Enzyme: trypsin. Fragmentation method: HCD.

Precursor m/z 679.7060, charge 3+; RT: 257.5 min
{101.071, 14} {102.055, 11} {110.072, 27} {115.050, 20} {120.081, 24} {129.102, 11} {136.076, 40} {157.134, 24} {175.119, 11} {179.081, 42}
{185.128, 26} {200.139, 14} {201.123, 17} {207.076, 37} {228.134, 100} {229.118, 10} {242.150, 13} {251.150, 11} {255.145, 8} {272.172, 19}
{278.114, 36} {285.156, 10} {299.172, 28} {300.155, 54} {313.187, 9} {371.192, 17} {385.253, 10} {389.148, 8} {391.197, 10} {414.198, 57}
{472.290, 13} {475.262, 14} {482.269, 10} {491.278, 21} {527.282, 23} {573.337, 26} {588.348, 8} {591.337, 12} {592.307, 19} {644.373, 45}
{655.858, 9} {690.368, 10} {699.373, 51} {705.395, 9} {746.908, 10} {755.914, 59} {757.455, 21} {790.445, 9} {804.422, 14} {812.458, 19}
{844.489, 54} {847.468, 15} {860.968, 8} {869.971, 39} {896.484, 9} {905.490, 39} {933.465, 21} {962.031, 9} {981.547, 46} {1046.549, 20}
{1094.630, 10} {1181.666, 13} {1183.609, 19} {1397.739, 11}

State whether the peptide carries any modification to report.
Yes: carbamylation on the N-terminus.

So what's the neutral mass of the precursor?
Mass (neutral) 2036.096 Da, computed as (m/z − 1.00728) × 3.

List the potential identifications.
[Carbamyl]-ALADILSESLHSLATSLPR
Certainty: 99%

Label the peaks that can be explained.
m/z 228.134: b2
m/z 755.914: y14^2+
m/z 414.198: b4
m/z 844.489: y8
m/z 300.155: int(LAD)
m/z 699.373: y13^2+
m/z 981.547: y9
m/z 644.373: y6
m/z 905.490: y17^2+
m/z 869.971: y16^2+
m/z 299.172: b3
m/z 110.072: imm. H
m/z 185.128: int(LA)
m/z 573.337: y5
m/z 157.134: int(LA-28)
m/z 527.282: b5
m/z 491.278: y9^2+
m/z 757.455: y7
m/z 115.050: b1
m/z 272.172: y2
m/z 812.458: y15^2+
m/z 201.123: int(LS)
m/z 200.139: a2
m/z 472.290: y4
m/z 1181.666: y11
m/z 591.337: y11^2+
m/z 175.119: y1
m/z 102.055: imm. E
m/z 1397.739: y13
m/z 251.150: int(LH)
m/z 482.269: y9-18^2+
m/z 690.368: y13-18^2+
m/z 746.908: y14-18^2+
m/z 1094.630: y10
m/z 229.118: int(DI)
m/z 385.253: y3
m/z 655.858: y12^2+
m/z 962.031: y18^2+
m/z 896.484: y17-18^2+
m/z 255.145: y2-17
m/z 860.968: y16-18^2+

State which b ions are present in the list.
b1, b2, b3, b4 and b5.